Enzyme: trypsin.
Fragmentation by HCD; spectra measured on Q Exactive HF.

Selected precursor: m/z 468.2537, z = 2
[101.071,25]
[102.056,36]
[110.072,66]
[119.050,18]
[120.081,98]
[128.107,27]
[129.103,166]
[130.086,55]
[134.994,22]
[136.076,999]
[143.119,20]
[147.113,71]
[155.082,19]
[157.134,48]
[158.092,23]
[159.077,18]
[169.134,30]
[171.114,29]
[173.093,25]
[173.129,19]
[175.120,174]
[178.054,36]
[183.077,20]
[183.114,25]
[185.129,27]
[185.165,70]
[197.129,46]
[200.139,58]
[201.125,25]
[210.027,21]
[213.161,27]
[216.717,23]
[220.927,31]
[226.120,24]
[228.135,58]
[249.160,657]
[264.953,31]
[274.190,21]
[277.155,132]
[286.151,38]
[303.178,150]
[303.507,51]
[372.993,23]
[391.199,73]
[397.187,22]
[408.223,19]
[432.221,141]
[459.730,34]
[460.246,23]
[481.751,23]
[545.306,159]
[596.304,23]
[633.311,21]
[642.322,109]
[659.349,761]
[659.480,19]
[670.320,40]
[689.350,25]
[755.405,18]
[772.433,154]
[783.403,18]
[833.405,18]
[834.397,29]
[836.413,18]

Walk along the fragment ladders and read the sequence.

Charge 2+ and m/z 468.2537 put the neutral mass of the precursor at 934.493 Da.

y series, C-terminal end first, starting from the mass of water plus a proton (19.018):
y1 175.120: +156.102 = R
y2 303.178: +128.058 = Q
y3 432.221: +129.043 = E
y4 545.306: +113.085 = L/I
y5 659.349: +114.043 = N
y6 772.433: +113.084 = L/I
Taking the last y ion from MH+ leaves 163.07 = Y

b ions: N-terminus first, starting mass one proton (1.007):
b2 277.155: +276.148 = possibly L/I + Y (order not shown)
b3 391.199: +114.044 = N

It matches YLNIEQR, which is 934.487 Da by calculation. The ladders do not distinguish L from I.

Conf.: 0.99
Fragment ions:
- imm Q, 101.071
- imm E, 102.056
- imm Y, 136.076
- y1-NH3, 158.092
- y1, 175.120
- int. LN-CO, 200.139
- int. LN, 228.135
- a2, 249.160
- b2, 277.155
- y2-NH3, 286.151
- y2, 303.178
- b3, 391.199
- y3, 432.221
- y4, 545.306
- y5-NH3, 642.322
- y5, 659.349
- y6-NH3, 755.405
- y6, 772.433